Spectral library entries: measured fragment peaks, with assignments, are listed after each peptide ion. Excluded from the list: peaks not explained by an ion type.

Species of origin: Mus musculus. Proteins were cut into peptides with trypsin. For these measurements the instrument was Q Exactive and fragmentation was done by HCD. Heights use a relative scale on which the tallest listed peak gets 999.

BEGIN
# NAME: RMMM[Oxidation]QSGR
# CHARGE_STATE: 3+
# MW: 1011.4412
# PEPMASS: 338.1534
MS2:
moz = 84.04 int = 506 assignment = Q-17 immonium
moz = 101.07 int = 204 assignment = Q immonium
moz = 104.05 int = 579 assignment = M immonium
moz = 112.09 int = 111 assignment = R-17 immonium
moz = 158.09 int = 232 assignment = y1-17
moz = 175.12 int = 999 assignment = y1
moz = 215.11 int = 100 assignment = y2-17
moz = 232.14 int = 291 assignment = y2
moz = 260.15 int = 181 assignment = a2
moz = 273.12 int = 89 assignment = int(QSG)
moz = 288.15 int = 718 assignment = b2
moz = 319.17 int = 448 assignment = y3
moz = 391.19 int = 327 assignment = a3
moz = 419.19 int = 687 assignment = b3
moz = 430.20 int = 456 assignment = y4-17
moz = 447.23 int = 186 assignment = y4
END
How sure: 0.95

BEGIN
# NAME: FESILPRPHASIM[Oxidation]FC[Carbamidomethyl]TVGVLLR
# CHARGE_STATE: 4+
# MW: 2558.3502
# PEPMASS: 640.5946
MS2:
moz = 201.12 int = 109 assignment = int(SI)
moz = 249.12 int = 400 assignment = a2
moz = 270.18 int = 49 assignment = int(GVL)
moz = 271.17 int = 65 assignment = y2-17
moz = 277.12 int = 257 assignment = b2
moz = 288.20 int = 85 assignment = y2
moz = 346.14 int = 103 assignment = b3-18
moz = 364.15 int = 108 assignment = b3
moz = 384.26 int = 47 assignment = y3-17
moz = 401.29 int = 127 assignment = y3
moz = 459.22 int = 89 assignment = b4-18
moz = 499.26 int = 51 assignment = b13^3
moz = 499.60 int = 54 assignment = b13^3 13C
moz = 500.35 int = 109 assignment = y4
moz = 557.38 int = 999 assignment = y5
moz = 609.32 int = 59 assignment = b11-18^2
moz = 618.33 int = 87 assignment = b11^2
moz = 656.44 int = 358 assignment = y6
moz = 665.86 int = 63 assignment = b12-18^2
moz = 674.87 int = 75 assignment = b12^2
moz = 739.38 int = 42 assignment = b13-18^2
moz = 748.39 int = 247 assignment = b13^2
moz = 757.49 int = 393 assignment = y7
moz = 821.92 int = 50 assignment = b14^2
moz = 843.47 int = 43 assignment = b7
moz = 917.52 int = 101 assignment = y8
moz = 943.46 int = 41 assignment = b16-18^2
moz = 1148.62 int = 34 assignment = b10
END
How sure: 0.99

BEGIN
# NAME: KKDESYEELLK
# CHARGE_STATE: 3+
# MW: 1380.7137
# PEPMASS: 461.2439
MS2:
moz = 101.11 int = 43 assignment = a1
moz = 102.05 int = 291 assignment = E immonium
moz = 129.10 int = 555 assignment = b2^2
moz = 130.09 int = 368 assignment = y1-17
moz = 136.08 int = 999 assignment = Y immonium
moz = 147.11 int = 504 assignment = y1
moz = 215.14 int = 60 assignment = int(EL-28)
moz = 217.08 int = 38 assignment = int(ES)
moz = 240.17 int = 44 assignment = b2-17
moz = 241.08 int = 67 assignment = int(EE-18)
moz = 242.18 int = 64 assignment = y2-18
moz = 243.13 int = 98 assignment = int(EL)
moz = 245.08 int = 37 assignment = int(DE)
moz = 257.20 int = 35 assignment = b2
moz = 259.09 int = 230 assignment = int(EE)
moz = 260.20 int = 413 assignment = y2
moz = 265.12 int = 43 assignment = int(YE-28)
moz = 293.11 int = 81 assignment = int(YE)
moz = 355.20 int = 37 assignment = b3-17
moz = 372.18 int = 155 assignment = int(EEL)
moz = 373.28 int = 169 assignment = y3
moz = 422.16 int = 60 assignment = int(YEE)
moz = 484.31 int = 115 assignment = y4-18
moz = 502.32 int = 202 assignment = y4
moz = 535.24 int = 35 assignment = int(YEEL)
moz = 570.29 int = 38 assignment = b5-18
moz = 571.27 int = 57 assignment = b5-17
moz = 588.30 int = 49 assignment = b5
moz = 613.35 int = 180 assignment = y5-18
moz = 631.36 int = 331 assignment = y5
moz = 751.36 int = 43 assignment = b6
moz = 794.43 int = 100 assignment = y6
moz = 992.42 int = 35 assignment = b8-17
END
How sure: 0.99